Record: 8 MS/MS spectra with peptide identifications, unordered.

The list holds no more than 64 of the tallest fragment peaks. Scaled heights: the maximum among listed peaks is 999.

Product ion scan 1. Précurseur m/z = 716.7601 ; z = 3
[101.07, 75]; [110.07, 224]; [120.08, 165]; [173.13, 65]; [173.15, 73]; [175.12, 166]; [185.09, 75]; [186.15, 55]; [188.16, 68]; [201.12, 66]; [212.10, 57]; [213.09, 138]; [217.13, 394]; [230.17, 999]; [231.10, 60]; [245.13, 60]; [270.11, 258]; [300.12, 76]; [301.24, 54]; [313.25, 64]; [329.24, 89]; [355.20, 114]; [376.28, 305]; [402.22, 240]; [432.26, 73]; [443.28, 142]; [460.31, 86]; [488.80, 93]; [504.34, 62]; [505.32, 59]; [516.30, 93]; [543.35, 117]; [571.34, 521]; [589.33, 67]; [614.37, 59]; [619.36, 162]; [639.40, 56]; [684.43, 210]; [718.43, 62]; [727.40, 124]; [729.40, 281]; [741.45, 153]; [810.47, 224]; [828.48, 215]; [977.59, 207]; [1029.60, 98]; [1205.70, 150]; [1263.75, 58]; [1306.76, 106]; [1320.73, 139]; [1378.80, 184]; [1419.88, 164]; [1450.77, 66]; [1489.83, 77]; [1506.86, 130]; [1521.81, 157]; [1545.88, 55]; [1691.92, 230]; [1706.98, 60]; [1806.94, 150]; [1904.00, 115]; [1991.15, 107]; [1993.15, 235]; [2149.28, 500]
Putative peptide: [+229.1629]-GDIVDIK[+229.1629]GMGTVQK[+229.1629], probability 90%
Elemental formula: C86[13C]12H169N20[15N]3O27S | Cleavages seen: 6 of 13 | Taxon: Homo sapiens
Labelled peaks:
ion	m/z
cleaved tag	230.17
y1	376.28
b5	729.40
b2	402.22
y9	1419.88
imm(Q)	101.07
y2	504.34
b4	614.37
b11	1545.88

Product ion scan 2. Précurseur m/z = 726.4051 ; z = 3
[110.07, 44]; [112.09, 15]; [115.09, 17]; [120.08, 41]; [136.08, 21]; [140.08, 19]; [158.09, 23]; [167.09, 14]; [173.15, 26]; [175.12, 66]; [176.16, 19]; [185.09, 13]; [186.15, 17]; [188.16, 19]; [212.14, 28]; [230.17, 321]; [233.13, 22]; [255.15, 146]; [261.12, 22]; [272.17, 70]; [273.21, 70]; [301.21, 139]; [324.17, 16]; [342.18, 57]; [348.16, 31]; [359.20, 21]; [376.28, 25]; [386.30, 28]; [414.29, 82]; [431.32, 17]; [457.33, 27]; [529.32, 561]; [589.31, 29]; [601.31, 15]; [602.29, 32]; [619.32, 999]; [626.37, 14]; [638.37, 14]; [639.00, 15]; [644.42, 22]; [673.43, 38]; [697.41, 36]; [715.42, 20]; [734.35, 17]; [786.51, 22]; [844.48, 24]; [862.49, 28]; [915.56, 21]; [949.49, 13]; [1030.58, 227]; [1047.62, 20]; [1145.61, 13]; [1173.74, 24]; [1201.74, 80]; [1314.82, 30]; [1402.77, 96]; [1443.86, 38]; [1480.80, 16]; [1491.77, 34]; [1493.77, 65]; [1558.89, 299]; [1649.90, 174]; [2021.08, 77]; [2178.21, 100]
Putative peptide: [+229.1629]-ALDPAFK[+229.1629]IEDPYSPR, probability 99%
Elemental formula: C95[13C]8H159N21[15N]2O28 | Cleavages seen: 13 of 14 | Taxon: Homo sapiens
Labelled peaks:
ion	m/z
y5	619.32
b3	529.32
cleaved tag	230.17
b10	1558.89
y2-NH3	255.15
b1	301.21
b2	414.29
b7	1201.74
y2	272.17
a1	273.21
y1	175.12
y3-NH3	342.18
imm(F)	120.08
internal-PAFK[+229.1629]	673.43
b9	1443.86
b5	697.41
y5-NH3	602.29
internal-PYS	348.16
b8	1314.82
a2	386.30
b6	844.48
a7	1173.74
y1-NH3	158.09
internal-PAFK[+229.1629]I	786.51
internal-PY-CO	233.13
internal-PY	261.12
y3	359.20
imm(Y)	136.08
internal-PAFK[+229.1629]IE	915.56
internal-K[+229.1629]IED	715.42
y6	734.35
y10	1480.80
y5-H2O	601.31
imm(R-NH3)	112.09
b4	626.37
internal-SP	185.09

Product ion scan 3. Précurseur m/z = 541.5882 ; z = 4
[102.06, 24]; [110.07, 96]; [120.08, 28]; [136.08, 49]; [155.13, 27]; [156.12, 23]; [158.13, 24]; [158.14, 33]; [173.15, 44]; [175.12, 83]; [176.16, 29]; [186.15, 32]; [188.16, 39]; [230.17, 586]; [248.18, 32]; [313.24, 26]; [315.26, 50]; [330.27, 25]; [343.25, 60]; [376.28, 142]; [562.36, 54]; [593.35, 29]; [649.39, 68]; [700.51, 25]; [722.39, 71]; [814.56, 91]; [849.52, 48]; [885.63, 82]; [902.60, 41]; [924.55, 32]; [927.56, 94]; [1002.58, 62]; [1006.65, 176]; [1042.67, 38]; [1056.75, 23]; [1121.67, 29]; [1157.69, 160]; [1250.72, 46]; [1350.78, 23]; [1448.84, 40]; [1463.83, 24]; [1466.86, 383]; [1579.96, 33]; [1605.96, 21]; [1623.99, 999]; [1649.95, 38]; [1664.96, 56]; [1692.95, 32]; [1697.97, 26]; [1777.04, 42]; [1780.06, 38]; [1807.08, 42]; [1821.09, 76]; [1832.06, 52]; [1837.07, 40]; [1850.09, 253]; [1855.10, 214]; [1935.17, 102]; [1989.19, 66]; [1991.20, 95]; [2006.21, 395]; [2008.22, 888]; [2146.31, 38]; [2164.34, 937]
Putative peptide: [+229.1629]-IK[+229.1629]NVEDK[+229.1629]SWK[+229.1629], probability 90%
Elemental formula: C88[13C]16H171N19[15N]4O25 | Cleavages seen: 9 of 9 | Taxon: Homo sapiens
Labelled peaks:
ion	m/z
cleaved tag	230.17
y4	1006.65
b6	1157.69
y1	376.28
b3	814.56
y9	1821.09
y3	649.39
b1	343.25
y2	562.36
a1	315.26
y6	1250.72
b5	1042.67
y5	1121.67
b2	700.51
y8	1463.83
imm(E)	102.06

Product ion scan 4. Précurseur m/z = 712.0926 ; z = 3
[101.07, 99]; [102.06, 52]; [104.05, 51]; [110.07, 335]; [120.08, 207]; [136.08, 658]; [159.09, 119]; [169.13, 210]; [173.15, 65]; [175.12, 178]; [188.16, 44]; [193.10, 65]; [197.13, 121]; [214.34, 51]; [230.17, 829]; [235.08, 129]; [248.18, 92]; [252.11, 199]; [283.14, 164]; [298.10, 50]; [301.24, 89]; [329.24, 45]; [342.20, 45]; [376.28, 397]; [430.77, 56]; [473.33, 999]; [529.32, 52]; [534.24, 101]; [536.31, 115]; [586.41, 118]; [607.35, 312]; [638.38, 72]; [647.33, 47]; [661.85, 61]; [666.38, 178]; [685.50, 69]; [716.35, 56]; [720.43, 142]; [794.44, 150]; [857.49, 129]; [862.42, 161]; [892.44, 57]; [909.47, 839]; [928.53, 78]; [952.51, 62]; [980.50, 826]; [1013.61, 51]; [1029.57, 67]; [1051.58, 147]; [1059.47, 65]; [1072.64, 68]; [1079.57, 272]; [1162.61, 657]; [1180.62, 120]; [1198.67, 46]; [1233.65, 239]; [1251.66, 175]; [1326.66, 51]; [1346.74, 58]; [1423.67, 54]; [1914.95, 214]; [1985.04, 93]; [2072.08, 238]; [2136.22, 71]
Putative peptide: [+229.1629]-IEGHQDAVTAALLIPK[+229.1629], probability 99%
Elemental formula: C91[13C]8H166N22[15N]2O27 | Cleavages seen: 12 of 15 | Taxon: Homo sapiens
Labelled peaks:
ion	m/z
y2	473.33
b6	909.47
cleaved tag	230.17
b7	980.50
b9-H2O	1162.61
y1	376.28
imm(H)	110.07
b8	1079.57
b10-H2O	1233.65
b4	666.38
b10	1251.66
b5	794.44
a8	1051.58
b9	1180.62
y3	586.41
imm(Q)	101.07
a4	638.38
a7	952.51
b11²⁺	661.85
b6-NH3	892.44
b3	529.32
imm(E)	102.06

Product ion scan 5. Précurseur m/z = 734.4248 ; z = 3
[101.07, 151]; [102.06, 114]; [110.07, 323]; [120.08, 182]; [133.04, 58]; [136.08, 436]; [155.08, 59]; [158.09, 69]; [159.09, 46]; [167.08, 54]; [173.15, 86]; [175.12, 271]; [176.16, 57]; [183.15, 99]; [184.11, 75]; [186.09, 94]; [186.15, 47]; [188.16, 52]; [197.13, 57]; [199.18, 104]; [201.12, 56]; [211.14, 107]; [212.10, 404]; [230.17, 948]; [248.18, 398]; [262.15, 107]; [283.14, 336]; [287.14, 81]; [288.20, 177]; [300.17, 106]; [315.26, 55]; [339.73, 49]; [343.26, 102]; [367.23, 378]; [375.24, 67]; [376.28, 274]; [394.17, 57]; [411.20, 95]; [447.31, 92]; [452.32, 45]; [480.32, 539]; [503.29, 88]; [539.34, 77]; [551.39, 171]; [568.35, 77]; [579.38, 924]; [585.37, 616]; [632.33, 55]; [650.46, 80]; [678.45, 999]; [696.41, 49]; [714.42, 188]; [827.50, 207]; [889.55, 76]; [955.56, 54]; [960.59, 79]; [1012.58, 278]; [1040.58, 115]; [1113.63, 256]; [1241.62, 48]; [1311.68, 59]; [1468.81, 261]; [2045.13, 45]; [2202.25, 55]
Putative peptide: [+229.1629]-HLVVPNAQTGQLEPLLSR, probability 99%
Elemental formula: C95[13C]4H166N27[15N]O28 | Cleavages seen: 15 of 17 | Taxon: Homo sapiens
Labelled peaks:
ion	m/z
b4	678.45
cleaved tag	230.17
b3	579.38
y5	585.37
b2	480.32
internal-PN	212.10
b1	367.23
internal-PNA	283.14
imm(H)	110.07
y9	1012.58
y1	175.12
y10	1113.63
y7	827.50
y6	714.42
a3	551.39
imm(Q)	101.07
imm(E)	102.06
internal-PL	211.14
y2	262.15
internal-PL-CO	183.15
internal-PNAQ	411.20
internal-NA	186.09
internal-QTG	287.14
a4	650.46
b7	960.59
y5-NH3	568.35
b6	889.55
internal-PN-CO	184.11
y1-NH3	158.09
y3	375.24
internal-VP	197.13
internal-LS	201.12
y8	955.56
b4²⁺	339.73
y6-H2O	696.41
a2	452.32

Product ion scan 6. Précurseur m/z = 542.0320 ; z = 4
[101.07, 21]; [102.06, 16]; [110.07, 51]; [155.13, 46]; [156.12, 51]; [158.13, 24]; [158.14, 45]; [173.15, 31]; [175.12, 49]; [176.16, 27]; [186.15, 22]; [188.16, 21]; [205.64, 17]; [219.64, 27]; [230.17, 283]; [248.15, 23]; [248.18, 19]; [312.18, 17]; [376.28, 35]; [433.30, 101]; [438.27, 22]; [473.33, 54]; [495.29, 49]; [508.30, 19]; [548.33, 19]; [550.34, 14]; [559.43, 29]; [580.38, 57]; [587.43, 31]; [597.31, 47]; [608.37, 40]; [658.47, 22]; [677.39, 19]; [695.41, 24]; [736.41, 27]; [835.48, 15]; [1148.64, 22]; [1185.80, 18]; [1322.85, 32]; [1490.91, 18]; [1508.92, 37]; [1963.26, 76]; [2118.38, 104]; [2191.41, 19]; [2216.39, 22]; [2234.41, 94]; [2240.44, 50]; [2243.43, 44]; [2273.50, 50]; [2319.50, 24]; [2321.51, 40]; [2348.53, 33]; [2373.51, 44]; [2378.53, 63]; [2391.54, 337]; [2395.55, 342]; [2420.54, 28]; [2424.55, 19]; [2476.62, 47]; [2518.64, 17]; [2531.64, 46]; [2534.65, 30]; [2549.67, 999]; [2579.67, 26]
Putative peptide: [+229.1629]-AHGISSQGNGQVEVM[+15.9949]LHR, probability 90%
Elemental formula: C87[13C]4H150N29[15N]O29S | Cleavages seen: 6 of 17 | Taxon: Homo sapiens
Labelled peaks:
ion	m/z
cleaved tag	230.17
a4	580.38
imm(H)	110.07
y1	175.12
b3	495.29
b4	608.37
y6-CH4SO	736.41
b2²⁺	219.64
b5	695.41
b3²⁺	248.15
b2	438.27
imm(Q)	101.07
b5-H2O	677.39
y4-CH4SO	508.30
y2	312.18
imm(E)	102.06
y7-CH4SO	835.48

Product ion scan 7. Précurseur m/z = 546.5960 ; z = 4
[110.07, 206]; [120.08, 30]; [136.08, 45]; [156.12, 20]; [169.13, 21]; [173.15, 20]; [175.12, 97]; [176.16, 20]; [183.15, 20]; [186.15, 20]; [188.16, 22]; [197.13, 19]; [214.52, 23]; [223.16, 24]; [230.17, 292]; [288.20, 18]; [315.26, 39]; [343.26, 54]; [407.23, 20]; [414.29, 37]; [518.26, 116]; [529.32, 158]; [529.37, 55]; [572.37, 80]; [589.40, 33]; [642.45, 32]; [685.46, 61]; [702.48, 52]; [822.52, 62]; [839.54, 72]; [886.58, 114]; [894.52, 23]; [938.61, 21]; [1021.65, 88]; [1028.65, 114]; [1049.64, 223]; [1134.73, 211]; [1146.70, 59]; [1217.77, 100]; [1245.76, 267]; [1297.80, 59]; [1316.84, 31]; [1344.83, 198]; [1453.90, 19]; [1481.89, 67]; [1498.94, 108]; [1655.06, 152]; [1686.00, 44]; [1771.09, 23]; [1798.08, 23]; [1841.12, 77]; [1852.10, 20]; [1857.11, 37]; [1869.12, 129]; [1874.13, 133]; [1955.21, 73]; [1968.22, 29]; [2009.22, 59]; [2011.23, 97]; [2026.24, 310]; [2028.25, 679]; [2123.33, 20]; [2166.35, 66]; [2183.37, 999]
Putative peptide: [+229.1629]-LADK[+229.1629]YPVVHIGK[+229.1629]R, probability 99%
Elemental formula: C93[13C]12H174N23[15N]3O23 | Cleavages seen: 11 of 12 | Taxon: Homo sapiens
Labelled peaks:
ion	m/z
precursor	2183.37
cleaved tag	230.17
b7	1245.76
b5	1049.64
y8	1134.73
imm(H)	110.07
b8	1344.83
b3	529.32
y10	1655.06
b4	886.58
a7	1217.77
y1	175.12
a5	1021.65
y3-NH3	572.37
y12	1841.12
y5	839.54
b9	1481.89
y5-NH3	822.52
y4-NH3	685.46
y9	1297.80
b6	1146.70
b1	343.26
y4	702.48
imm(Y)	136.08
a1	315.26
b2	414.29
y3	589.40
a8	1316.84
y6	938.61
a9	1453.90

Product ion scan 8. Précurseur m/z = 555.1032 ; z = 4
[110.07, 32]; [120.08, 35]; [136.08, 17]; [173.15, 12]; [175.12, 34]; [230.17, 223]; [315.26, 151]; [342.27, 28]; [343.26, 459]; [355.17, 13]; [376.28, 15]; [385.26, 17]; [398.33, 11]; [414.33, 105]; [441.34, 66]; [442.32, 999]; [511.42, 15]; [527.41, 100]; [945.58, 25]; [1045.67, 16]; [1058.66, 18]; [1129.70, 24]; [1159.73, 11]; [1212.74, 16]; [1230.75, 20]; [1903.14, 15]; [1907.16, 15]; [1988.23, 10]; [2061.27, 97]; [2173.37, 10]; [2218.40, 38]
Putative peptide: [+229.1629]-AK[+229.1629]ASELATLIQTK[+229.1629]R, probability 90%
Elemental formula: C90[13C]12H180N23[15N]3O27 | Cleavages seen: 5 of 13 | Taxon: Homo sapiens
Labelled peaks:
ion	m/z
cleaved tag	230.17
y1	175.12
b5	945.58
b7	1129.70
b8	1230.75
b6	1058.66
b8-H2O	1212.74
y8	1159.73

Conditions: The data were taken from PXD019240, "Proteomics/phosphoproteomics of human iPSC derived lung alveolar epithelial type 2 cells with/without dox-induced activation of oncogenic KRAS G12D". Origin (species): Homo sapiens. The enzyme used for digestion was trypsin. Recorded on Q Exactive HF-X. Charge deconvolution was applied to those fragments whose charge was readable.